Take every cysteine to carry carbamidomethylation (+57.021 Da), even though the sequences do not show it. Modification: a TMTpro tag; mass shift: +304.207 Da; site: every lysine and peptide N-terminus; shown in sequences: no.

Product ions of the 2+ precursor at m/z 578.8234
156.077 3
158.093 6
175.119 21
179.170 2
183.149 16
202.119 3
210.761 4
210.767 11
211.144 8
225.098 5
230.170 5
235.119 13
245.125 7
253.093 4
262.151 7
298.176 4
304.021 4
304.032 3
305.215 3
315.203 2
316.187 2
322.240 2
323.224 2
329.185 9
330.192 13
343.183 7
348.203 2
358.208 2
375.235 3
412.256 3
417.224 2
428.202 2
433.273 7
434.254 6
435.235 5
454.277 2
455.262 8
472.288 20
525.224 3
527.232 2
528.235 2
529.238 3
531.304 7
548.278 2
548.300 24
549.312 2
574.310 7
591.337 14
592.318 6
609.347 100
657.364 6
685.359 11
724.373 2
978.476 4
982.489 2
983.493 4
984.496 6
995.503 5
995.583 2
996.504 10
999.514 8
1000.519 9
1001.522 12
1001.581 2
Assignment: QDHPISR
Conf.: 99%
Mods: only the fixed ones | Chemical formula: C43[13C]7H82N14[15N]2O15 | Precursor mass error: +0.1 ppm | Matched intensity: 64% | Backbone bonds with an ion: 6 of 6 | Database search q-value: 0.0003 | Measured neutral mass: 1155.632 Da | Order taken from the database: none
Peak assignments: 158.093 y1-NH3, 175.119 y1, 183.149 int(PI-CO), 211.144 int(PI), 225.098 int(DH-CO), 235.119 int(HP), 245.125 y2-NH3, 253.093 int(DH), 262.151 y2, 298.176 int(PIS), 305.215 whole tag, 348.203 int(HPI), 358.208 y3-NH3, 375.235 y3, 433.273 b1, 435.235 int(HPIS), 454.277 y4-H2O, 455.262 y4-NH3, 472.288 y4, 548.300 b2, 591.337 y5-H2O, 592.318 y5-NH3, 609.347 y5, 657.364 a3, 685.359 b3, 724.373 y6

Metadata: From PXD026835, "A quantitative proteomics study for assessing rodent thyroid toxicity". Source organism: Rattus norvegicus. The sample: strain: Wistar (RjHan:WI), male; material: liver; fraction: 1. enzyme=trypsin. Fragmentation: HCD; instrument: Q Exactive HF.